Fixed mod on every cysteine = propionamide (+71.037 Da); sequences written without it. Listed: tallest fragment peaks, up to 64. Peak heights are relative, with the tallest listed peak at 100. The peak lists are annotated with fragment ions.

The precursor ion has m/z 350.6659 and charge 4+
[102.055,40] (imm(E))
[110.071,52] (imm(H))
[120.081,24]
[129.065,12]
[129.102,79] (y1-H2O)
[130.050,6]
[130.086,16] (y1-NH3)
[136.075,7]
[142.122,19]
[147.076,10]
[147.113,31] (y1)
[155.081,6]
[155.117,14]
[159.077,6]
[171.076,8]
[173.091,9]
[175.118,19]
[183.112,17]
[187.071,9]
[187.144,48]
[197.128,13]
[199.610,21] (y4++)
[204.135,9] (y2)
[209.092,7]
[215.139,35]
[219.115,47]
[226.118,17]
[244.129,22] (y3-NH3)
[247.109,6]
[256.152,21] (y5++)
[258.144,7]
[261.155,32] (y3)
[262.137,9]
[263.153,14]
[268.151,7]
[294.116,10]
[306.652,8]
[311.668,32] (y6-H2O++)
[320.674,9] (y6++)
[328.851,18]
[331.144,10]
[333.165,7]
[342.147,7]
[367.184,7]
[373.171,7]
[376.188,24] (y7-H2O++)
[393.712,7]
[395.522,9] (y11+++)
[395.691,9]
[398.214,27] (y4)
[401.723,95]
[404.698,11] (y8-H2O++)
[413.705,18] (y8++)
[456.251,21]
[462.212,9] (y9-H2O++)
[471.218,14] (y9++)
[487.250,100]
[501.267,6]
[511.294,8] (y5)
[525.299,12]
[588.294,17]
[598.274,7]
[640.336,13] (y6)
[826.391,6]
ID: NTDKN[Deamidated]GEELHGGK (fairly high)
Theoretical neutral mass: 1398.6375 Da
Precursor error: -2.2 ppm
Share of listed intensity explained: 40%
Protein: Vacuolar protein sorting-associated protein 35 (VPS35, Q2HJG5)
Residues: 682-694
Order not shown by the fragments: N1-T2, D3-K4, G6-E7

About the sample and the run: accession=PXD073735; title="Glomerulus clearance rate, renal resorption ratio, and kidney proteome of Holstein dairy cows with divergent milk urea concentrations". The sample was sourced from Bos taurus. Digestion of the proteins employed trypsin. The measurements were made on Q Exactive HF.